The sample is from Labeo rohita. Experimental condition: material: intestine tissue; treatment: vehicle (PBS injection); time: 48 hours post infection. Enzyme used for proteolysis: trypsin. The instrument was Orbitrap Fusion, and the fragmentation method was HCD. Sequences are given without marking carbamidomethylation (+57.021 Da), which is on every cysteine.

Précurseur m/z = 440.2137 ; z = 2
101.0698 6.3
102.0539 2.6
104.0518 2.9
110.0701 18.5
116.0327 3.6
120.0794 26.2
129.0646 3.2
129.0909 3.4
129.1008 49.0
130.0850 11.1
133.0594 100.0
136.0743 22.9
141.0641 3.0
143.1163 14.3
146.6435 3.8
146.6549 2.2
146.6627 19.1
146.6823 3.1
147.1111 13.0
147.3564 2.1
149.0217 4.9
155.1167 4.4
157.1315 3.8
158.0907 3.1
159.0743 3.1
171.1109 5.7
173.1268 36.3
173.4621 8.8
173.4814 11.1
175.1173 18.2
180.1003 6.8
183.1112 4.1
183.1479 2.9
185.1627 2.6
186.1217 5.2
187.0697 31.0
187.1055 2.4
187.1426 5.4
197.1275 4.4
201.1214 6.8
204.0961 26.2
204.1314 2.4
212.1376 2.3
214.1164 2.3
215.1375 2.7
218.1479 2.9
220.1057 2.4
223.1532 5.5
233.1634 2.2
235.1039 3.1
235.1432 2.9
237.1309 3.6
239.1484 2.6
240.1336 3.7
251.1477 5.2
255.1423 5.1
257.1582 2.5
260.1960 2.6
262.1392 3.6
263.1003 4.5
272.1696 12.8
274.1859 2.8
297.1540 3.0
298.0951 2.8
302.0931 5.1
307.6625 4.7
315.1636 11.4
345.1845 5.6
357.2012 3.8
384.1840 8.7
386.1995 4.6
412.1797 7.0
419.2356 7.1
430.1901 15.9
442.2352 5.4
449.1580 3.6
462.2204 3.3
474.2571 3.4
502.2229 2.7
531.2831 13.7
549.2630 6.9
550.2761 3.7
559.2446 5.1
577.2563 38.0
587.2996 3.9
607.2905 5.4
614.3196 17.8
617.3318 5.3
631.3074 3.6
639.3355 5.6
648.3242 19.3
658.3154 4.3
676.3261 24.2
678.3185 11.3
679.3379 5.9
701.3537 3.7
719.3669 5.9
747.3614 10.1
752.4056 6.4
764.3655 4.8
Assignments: y1+ +N at 133.06; y2+ +A at 204.10; b2+ +KG at 186.12; b3+ +E at 315.16; b4+ +D at 430.19; b5+ +F at 577.26; b6+ +V at 676.33; b7+ +A at 747.36; y1-NH3+ at 116.03; y2-NH3+ at 187.07; b3-H2O+ at 297.15; b4-H2O+ at 412.18; b5-H2O+ at 559.24; b6-H2O+ at 658.32; a5+ at 549.26; a7+ at 719.37; int(GED) at 302.09; Imm-E at 102.05; Imm-F at 120.08
Suggested sequence: KGEDFVAN
Estimated confidence: 0.99
Modifications: none; Elemental formula: C38H58N10O14; Bond coverage: 6 of 7; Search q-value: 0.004; Cleavage: one end was not made by the enzyme; Residues whose order the peaks leave open: K1-G2